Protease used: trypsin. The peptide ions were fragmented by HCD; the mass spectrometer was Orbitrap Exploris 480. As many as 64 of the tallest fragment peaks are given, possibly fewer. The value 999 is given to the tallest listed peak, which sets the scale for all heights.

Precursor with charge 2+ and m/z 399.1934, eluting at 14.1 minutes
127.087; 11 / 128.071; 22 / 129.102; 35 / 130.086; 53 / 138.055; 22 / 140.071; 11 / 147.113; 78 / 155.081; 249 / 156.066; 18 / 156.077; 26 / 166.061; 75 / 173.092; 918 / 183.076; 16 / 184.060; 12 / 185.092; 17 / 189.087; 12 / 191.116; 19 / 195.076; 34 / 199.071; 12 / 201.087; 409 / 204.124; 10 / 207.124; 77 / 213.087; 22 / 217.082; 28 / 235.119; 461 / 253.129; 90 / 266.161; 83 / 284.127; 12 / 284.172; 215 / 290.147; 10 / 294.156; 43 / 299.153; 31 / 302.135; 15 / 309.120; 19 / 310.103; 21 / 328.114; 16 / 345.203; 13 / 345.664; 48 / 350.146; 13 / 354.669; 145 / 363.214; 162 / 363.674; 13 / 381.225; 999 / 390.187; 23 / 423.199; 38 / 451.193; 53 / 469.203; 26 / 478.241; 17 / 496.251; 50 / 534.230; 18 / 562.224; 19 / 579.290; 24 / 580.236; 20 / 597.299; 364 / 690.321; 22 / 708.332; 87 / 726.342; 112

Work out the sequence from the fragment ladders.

The neutral mass calculated from the precursor m/z 399.1934 and charge 2+ is 796.372 Da.

y series, C-terminal end first, starting from the mass of water plus a proton (19.018):
y1 147.113: +128.095 = K
y2 284.172: +137.059 = H
y3 381.225: +97.053 = P
y4 496.251: +115.026 = D
y5 597.299: +101.048 = T
y6 726.342: +129.043 = E
Last y ion to MH+: 71.04 = A

b series, read from the N-terminus, starting from a proton (1.007):
b2 201.087: +200.080 = a gap that may be A + E (this step gives no order)
b3 302.135: +101.048 = T

Peptide: AETDPHK | calculated mass: 796.372 Da.

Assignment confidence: confident
Fragment annotation: 129.102 = y1-H2O, 130.086 = y1-NH3, 147.113 = y1, 173.092 = a2, 183.076 = b2-H2O, 185.092 = internal DP-CO, 189.087 = internal TD-CO, 199.071 = internal TD-H2O, 201.087 = b2, 207.124 = internal PH-CO, 213.087 = internal DP, 217.082 = internal TD, 235.119 = internal PH, 266.161 = y2-H2O, 284.127 = b3-H2O, 284.172 = y2, 290.147 = y5-H2O²⁺, 299.153 = y5²⁺, 302.135 = b3, 350.146 = internal DPH, 354.669 = y6-H2O²⁺, 363.214 = y3-H2O, 363.674 = y6²⁺, 381.225 = y3, 390.187 = precursor-H2O²⁺, 451.193 = internal TDPH, 478.241 = y4-H2O, 496.251 = y4, 579.290 = y5-H2O, 597.299 = y5, 708.332 = y6-H2O, 726.342 = y6